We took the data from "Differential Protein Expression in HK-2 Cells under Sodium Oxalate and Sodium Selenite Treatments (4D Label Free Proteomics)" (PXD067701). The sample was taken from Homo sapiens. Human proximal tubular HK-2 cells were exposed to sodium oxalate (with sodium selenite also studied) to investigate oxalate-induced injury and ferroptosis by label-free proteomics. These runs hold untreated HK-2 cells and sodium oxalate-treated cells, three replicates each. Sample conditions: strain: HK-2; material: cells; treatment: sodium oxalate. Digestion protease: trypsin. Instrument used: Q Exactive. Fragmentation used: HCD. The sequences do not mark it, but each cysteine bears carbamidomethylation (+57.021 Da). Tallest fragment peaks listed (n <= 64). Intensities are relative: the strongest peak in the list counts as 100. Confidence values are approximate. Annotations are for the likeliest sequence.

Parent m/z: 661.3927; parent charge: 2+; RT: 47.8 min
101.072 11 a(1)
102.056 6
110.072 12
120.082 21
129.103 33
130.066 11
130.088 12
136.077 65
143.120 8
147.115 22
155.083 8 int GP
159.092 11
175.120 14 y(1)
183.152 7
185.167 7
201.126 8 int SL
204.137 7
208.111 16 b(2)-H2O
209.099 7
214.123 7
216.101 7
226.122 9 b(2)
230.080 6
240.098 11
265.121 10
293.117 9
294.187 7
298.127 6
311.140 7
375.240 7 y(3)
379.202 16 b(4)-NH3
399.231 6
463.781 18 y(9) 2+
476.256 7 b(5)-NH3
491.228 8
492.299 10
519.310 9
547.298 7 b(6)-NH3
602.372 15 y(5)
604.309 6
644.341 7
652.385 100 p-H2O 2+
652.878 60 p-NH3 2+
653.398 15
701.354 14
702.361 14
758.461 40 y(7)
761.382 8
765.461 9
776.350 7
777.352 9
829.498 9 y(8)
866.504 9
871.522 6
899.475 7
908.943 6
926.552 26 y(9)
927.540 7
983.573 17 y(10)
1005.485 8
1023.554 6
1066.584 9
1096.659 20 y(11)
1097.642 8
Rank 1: QPLGPAGVQVSLR
ID confidence: secure, 99%
Formula: C58H100N18O17; Calculated mass: 1320.7514 Da; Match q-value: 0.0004; Observed mass: 1320.771 Da; Peptide ends: one end was not made by the enzyme